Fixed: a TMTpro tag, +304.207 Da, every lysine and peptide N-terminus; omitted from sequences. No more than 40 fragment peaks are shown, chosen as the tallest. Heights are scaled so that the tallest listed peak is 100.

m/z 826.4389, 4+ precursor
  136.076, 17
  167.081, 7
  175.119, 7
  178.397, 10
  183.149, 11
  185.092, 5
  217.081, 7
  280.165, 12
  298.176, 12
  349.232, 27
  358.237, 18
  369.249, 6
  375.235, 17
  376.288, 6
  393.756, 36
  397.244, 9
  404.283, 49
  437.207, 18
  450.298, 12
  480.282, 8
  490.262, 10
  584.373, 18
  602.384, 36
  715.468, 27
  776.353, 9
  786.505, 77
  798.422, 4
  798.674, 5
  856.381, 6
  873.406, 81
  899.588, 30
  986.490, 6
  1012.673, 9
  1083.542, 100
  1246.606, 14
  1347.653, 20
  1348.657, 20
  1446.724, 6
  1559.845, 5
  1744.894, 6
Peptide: VPTIAIIDTDSEPSLVTYPIPGNDDSLR
How sure: 0.99
Chemical formula: C140[13C]7H237N33[15N]2O50
Calculated monoisotopic mass: 3301.7254 Da
Precursor error: +0.3 ppm
From protein: Small ribosomal subunit protein uS2m (MRP4, P32902)
Organism: Saccharomyces cerevisiae
What each peak is: 136.076 -> imm. Y, 167.081 -> PS-H2O internal, 175.119 -> y(1), 185.092 -> PS internal, 217.081 -> DT internal, 280.165 -> PSL-H2O internal, 298.176 -> PSL internal, 375.235 -> y(3), 376.288 -> a(1), 397.244 -> PSLV internal, 404.283 -> b(1), 437.207 -> y(8)++, 490.262 -> y(4), 584.373 -> b(3)-H2O, 602.384 -> b(3), 715.468 -> b(4), 776.353 -> y(7), 786.505 -> b(5), 856.381 -> y(8)-NH3, 873.406 -> y(8), 899.588 -> b(6), 986.490 -> y(9), 1012.673 -> b(7), 1083.542 -> y(10), 1246.606 -> y(11), 1347.653 -> y(12), 1348.657 -> y(12) M+1, 1446.724 -> y(13), 1559.845 -> b(12)

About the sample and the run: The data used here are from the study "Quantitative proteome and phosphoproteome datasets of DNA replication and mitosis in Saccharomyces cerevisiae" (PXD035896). Sample from Saccharomyces cerevisiae. Recorded for this sample: strain: W303; material: cells; genotype: wild type; medium: YEPD (yeast extract, peptone, glucose); method: TMT isobaric labelling. Proteolysis was carried out with trypsin. Ion dissociation was performed by HCD.